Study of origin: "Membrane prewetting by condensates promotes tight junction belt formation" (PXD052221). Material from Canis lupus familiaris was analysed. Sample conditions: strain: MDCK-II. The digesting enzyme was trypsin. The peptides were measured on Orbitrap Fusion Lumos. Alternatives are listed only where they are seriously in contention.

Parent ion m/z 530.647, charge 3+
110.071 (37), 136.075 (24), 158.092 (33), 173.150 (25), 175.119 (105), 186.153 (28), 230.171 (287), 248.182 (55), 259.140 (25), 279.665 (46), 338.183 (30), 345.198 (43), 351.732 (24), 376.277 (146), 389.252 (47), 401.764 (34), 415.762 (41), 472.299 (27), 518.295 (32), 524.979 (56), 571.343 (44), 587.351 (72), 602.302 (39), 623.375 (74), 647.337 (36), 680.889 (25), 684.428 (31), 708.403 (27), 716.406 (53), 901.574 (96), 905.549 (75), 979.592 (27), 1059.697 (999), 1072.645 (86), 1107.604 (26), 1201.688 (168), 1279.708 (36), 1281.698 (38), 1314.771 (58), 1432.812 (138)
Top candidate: [TMT6plex]-DK[TMT6plex]QIEELTR
Est. probability: 99%
Competing matches: none in contention
Modifications: a TMT 6/10/11-plex tag on the N-terminus and a TMT 6/10/11-plex tag on K2; Formula: C63[13C]8H122N16[15N]2O22; Calculated mass: 1588.9190 Da; Share of listed intensity explained: 34%; Bond coverage: 8 of 8; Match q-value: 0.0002; Source protein: Myocardin related transcription factor A (MRTFA, A0A8C0Q158); Location: 656-664; Taxon: Canis lupus; Observed mass: 1588.919 Da; Order not fixed by the main ion series: none
Assigned peaks: y1-NH3 = 158.092; y1 = 175.119; intact tag = 230.171; y2-NH3 = 259.140; b1 = 345.198; b2^2+ = 351.732; y3 = 389.252; b3^2+ = 415.762; y4 = 518.295; prec-NH3^3+ = 524.979; y8^2+ = 623.375; y5 = 647.337; b5 = 1072.645; b6 = 1201.688; b7 = 1314.771